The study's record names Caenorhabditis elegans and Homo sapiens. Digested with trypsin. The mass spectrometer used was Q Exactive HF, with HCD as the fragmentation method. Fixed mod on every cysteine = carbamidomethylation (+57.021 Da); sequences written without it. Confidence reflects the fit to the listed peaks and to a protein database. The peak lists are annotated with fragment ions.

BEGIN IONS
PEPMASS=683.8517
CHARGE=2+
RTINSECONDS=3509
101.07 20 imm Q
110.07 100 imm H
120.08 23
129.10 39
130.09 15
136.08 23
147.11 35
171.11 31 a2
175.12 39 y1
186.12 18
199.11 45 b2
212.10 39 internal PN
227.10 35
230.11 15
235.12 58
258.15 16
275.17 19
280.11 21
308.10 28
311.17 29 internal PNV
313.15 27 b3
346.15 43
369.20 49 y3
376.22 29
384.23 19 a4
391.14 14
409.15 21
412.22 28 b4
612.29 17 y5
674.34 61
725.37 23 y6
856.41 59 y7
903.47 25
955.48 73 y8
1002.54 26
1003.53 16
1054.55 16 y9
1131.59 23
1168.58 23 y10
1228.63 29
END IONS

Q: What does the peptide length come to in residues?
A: The peptide has 12 residues.

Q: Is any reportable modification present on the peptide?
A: Modifications to report: none.

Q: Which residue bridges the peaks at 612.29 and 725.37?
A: Measured gap 113.08 versus residue mass 113.08: a match to leucine or isoleucine (L/I).

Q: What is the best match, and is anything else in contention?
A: TPNVVMIQDGHR
ID confidence: 99%
Likely co-fragmented peptide: HPEVFLQENPR (2+, m/z 683.35): 235.12 is b2; 903.47 is y7; 1002.54 is y8; 1131.59 is y9; 1228.63 is y10